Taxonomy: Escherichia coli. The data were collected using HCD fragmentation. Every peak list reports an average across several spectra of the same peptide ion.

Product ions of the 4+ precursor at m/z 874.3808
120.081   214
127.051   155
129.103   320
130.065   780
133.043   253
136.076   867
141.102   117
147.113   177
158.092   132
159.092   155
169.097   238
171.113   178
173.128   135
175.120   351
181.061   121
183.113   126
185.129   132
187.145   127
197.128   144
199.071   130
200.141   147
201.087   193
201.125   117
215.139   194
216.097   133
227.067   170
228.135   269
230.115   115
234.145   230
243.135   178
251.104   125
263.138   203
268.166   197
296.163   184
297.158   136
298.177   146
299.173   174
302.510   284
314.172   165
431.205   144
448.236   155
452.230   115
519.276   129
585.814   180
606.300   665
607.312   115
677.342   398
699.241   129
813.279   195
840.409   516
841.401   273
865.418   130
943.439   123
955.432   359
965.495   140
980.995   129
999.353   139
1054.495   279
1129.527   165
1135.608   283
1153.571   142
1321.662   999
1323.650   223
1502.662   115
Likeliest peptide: EDGDYHNWTGC[+57.0215]GN[+0.9840]TLN[+0.9840]LSHPAVVDYASAC[+57.0215]LR
Certainty: 70%
Also possible: EDGDYHN[+0.9840]WTGC[+57.0215]GN[+0.9840]TLNLSHPAVVDYASAC[+57.0215]LR, 10%; EDGDYHN[+0.9840]WTGC[+57.0215]GNTLN[+0.9840]LSHPAVVDYASAC[+57.0215]LR, 10%
Positional isomers that this scan does not fully resolve.
From protein: Glycogen debranching enzyme (glgX, P15067); Protein positions: 292-322; Protein's organism: Escherichia coli
Identified fragments (first sequence): 175.120 (y1), 448.236 (y3), 519.276 (y4), 606.300 (y5), 677.342 (y6), 840.409 (y7), 955.432 (y8), 1054.495 (y9), 1153.571 (y10), 1321.662 (y12), 158.092 (y1-NH3), 431.205 (y3-NH3), 227.067 (b2-H2O), 699.241 (b6-H2O), 813.279 (b7-H2O), 999.353 (b8-H2O), 141.102 (int. PA-CO), 169.097 (int. PA), 171.113 (int. AV), 173.128 (int. LS-CO), 183.113 (int. LS-H2O), 187.145 (int. TL-CO), 197.128 (int. TL-H2O), 201.125 (int. LS), 215.139 (int. TL), 230.115 (int. ASA), 268.166 (int. PAV), 314.172 (int. VVD), 133.043 (imm C(cam)), 136.076 (imm Y), 159.092 (imm W), 607.312 (y5 M+1), 841.401 (y7 M+1)